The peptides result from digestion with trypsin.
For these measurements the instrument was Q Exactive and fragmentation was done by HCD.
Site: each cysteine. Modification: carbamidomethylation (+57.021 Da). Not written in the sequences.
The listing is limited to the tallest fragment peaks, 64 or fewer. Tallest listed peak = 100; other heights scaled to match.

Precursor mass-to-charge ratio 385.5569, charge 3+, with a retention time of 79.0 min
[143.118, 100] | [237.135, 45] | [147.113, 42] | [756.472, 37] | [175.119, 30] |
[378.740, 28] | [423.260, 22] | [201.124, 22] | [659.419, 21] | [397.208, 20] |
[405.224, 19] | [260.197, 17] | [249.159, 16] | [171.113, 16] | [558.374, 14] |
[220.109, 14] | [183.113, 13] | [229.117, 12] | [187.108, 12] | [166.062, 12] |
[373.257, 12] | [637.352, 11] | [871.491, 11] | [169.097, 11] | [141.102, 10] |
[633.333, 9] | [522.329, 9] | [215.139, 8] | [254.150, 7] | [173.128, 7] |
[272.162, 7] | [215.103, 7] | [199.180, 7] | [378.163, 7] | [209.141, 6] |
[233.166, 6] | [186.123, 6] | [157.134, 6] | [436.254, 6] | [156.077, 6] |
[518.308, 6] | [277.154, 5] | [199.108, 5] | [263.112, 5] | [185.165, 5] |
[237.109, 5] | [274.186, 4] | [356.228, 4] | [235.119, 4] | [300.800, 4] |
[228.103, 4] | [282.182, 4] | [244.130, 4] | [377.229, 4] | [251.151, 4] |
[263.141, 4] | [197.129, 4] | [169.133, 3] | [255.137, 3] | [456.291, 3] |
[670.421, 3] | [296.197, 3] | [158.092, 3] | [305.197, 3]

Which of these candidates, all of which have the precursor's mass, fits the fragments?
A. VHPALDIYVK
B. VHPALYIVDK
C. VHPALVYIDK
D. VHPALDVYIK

Candidate D: VHPALDVYIK. Matched b and y ions: 7 for A, 5 for B, 5 for C and 9 for D.

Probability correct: 99%
Annotation:
mz,ion
147.11,y1
209.14,a2
237.14,b2
260.20,y2
282.18,internal PAL
377.23,a4
378.16,internal DVY
397.21,internal PALD
405.22,b4
423.26,y3
518.31,b5
522.33,y4
633.33,b6
637.35,y5